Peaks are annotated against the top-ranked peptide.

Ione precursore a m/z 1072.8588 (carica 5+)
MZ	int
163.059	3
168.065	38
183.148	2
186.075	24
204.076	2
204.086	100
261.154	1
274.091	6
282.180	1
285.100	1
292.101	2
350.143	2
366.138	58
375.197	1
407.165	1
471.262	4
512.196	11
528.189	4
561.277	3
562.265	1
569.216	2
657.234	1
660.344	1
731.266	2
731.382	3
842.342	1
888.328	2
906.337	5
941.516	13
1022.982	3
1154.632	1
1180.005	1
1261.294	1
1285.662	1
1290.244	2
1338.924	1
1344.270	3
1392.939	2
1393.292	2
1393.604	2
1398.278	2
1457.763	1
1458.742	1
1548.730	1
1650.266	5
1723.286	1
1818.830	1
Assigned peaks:
- y3+ +GGK, 261.154
- y4+ +N, 375.197
- y5+ +W, 561.277
- y6+ +V, 660.344
- y7+ +A, 731.382
- y9+ +PI, 941.516
- y9++, 471.262
- y11+ +NV, 1154.632
- y12+ +M, 1285.662
- y14+ +TA, 1457.763
- b2+ +M[Oxidation]H, 285.100
- b7+, 906.337
- b7-CH4SO+, 842.342
- b7-H2O+, 888.328
- HexNAc-2H2O, 168.065
- HexNAc-H2O, 186.075
- HexNAc, 204.086
- NeuAc-H2O, 274.091
- NeuAc, 292.101
- HexHexNAc, 366.138
- HexHexNAcFuc, 512.196
- Hex2HexNAc, 528.189
- HexHexNAcNeuAc, 657.234
- Y1++, 1650.266
- Y1+Fuc++, 1723.286
- internal PIA, 282.180
Peptide candidates: {"M[Oxidation]HYDQSQPPYYN[Glycan:HexNAc5Hex5Fuc1NeuAc1]VTAMNVPIAVWNGGK with an M+1 precursor": "fairly high"}
Theoretical neutral mass: 5358.2413 Da
Intensity explained: 89%
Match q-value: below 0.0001
Measured neutral mass: 5359.258 Da (M+1 peak)
Order taken from the database: M1-H2, Y3-Q7, P8-V13, T14-A15, N17-V18, P19-I20, G25-K27

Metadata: enzyme=trypsin. The spectra were recorded with HCD fragmentation.